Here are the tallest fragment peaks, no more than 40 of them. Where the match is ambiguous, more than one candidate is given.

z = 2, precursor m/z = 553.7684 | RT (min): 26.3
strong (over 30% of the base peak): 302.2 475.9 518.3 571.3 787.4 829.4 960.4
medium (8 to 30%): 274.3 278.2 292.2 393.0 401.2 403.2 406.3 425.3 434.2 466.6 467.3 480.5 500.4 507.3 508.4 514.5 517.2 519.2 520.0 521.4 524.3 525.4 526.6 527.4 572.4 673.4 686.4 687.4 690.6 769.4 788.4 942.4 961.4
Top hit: [Formyl]-KYTDHGVMK
Estimated confidence: 0.85
PTMs: formylation on the N-terminus
Chemical formula: C48H75N13O15S
Calculated monoisotopic mass: 1105.5226 Da
Error: -0.3 ppm
Protein's organism: Trypanosoma cruzi
Neutral mass: 1105.522 Da
Marked peaks: 278.2 [y2], 434.2 [y4], 571.3 [y5], 686.4 [y6], 787.4 [y7], 475.9 [y8^2], 673.4 [b5], 829.4 [b7], 960.4 [b8], 769.4 [y7-18], 302.2 [b2-18], 403.2 [b3-18], 518.3 [b4-18], 942.4 [b8-18], 292.2 [a2], 572.4 [y5+i], 687.4 [y6+i], 788.4 [y7+i], 961.4 [b8+i]

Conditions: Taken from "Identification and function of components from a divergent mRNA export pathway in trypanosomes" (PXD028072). In terms of species, the sample is from Trypanosoma cruzi Dm28c. Proteins were subjected to digestion with trypsin. Acquisition instrument: LTQ Orbitrap XL ETD. The fragment scans are low resolution (about ±0.5 m/z).